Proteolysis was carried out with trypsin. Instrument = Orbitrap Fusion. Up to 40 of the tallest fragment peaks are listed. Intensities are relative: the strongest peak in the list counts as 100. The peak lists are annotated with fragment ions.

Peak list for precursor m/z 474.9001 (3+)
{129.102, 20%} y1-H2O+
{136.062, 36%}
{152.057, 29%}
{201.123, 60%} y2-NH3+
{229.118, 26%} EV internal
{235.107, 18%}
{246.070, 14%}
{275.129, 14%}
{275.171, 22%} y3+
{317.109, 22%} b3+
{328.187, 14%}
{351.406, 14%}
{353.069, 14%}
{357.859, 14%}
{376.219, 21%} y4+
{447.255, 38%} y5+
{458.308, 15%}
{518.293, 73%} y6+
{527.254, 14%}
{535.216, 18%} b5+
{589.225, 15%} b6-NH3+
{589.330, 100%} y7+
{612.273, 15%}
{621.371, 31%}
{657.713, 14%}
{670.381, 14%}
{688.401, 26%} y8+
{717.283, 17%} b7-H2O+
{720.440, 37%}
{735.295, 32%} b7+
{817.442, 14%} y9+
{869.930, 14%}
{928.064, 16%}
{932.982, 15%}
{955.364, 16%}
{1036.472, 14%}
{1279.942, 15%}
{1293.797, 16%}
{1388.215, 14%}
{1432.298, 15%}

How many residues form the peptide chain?
Residues: 15.

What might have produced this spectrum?
  SNDFAAEVAAATGAK [confident]